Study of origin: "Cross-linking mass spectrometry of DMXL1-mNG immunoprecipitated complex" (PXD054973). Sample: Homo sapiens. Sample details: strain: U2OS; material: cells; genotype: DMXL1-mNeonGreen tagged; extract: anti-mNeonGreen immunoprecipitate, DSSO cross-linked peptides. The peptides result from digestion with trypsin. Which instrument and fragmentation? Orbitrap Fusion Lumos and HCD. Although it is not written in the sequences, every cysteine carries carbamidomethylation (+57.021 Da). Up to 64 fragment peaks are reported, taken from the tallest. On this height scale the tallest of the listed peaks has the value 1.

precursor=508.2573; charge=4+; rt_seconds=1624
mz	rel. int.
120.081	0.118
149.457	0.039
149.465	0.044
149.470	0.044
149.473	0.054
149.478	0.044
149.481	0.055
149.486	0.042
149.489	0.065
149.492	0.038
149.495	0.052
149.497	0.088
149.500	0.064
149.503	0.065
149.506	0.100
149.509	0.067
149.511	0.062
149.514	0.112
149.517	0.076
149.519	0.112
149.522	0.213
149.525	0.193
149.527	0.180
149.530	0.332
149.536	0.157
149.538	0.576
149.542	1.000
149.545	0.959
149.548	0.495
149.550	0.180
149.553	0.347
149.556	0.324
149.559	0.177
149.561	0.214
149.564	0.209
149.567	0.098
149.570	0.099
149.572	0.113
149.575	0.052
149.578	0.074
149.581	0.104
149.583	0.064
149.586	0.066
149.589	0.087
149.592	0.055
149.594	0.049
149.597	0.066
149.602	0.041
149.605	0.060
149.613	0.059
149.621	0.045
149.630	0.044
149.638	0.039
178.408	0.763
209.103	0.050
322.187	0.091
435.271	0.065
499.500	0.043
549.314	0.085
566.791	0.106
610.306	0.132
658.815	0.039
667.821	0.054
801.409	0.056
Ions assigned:
* 120.081 = imm F
* 209.103 = b2
* 322.187 = b3
* 435.271 = b4
* 549.314 = b5
* 566.791 = y10²⁺
* 610.306 = y11²⁺
* 658.815 = y12-H2O²⁺
* 667.821 = y12²⁺
* 801.409 = y7
Plausible peptides:
- HAIINFDSPPHPDIQSNK (prob. 85%)
- something else (prob. 15%)
Modifications: none
Calculated mass: 2029.0017 Da
Error: -0.8 ppm
Matched intensity: 8%
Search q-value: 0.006
Observed mass: 2029.000 Da